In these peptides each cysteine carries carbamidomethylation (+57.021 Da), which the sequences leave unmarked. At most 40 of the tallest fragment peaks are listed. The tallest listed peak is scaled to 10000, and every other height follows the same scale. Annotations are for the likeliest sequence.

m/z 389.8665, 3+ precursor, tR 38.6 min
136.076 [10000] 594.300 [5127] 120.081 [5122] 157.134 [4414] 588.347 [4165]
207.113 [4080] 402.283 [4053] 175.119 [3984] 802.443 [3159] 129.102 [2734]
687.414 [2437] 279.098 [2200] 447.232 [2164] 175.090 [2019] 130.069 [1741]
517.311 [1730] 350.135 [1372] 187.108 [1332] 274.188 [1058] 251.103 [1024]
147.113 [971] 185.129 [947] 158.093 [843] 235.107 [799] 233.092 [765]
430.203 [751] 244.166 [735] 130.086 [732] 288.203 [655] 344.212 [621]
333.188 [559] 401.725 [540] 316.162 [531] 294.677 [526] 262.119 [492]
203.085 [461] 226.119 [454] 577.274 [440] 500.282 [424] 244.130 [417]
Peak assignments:
m/z 175.119: y1
m/z 274.188: y2
m/z 402.283: y3
m/z 517.311: y4
m/z 588.347: y5
m/z 294.677: y5++
m/z 687.414: y6
m/z 344.212: y6++
m/z 802.443: y7
m/z 401.725: y7++
m/z 203.085: b2
m/z 158.093: y1-NH3
m/z 500.282: y4-NH3
m/z 175.090: a2
m/z 207.113: int(AY-CO)
m/z 235.107: int(AY)
m/z 244.130: int(DK)
m/z 251.103: int(YD-CO)
m/z 279.098: int(YD)
m/z 350.135: int(AYD)
m/z 136.076: immonium Y
Candidate sequences: {"MAYDVADKVR": "high"}
Modified residues: none
Mass error: +1.9 ppm
Bond coverage: 8 of 9
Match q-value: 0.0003
Protein match: RNA-binding protein KhpB (khpB, Q73JM2)
Organism: Treponema denticola
Measured neutral mass: 1166.578 Da
Residues the ladder does not order: M1-A2

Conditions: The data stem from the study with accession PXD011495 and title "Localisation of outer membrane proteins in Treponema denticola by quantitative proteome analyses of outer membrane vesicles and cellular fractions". Sample organism: Treponema denticola ATCC 35405. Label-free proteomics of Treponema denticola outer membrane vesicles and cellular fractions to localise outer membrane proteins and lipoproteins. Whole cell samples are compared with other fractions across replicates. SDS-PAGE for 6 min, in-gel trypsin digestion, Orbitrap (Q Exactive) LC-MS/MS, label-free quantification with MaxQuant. Sample conditions: strain: ATCC 35405. The protease here was trypsin. Instrument: Q Exactive (fragmentation by HCD).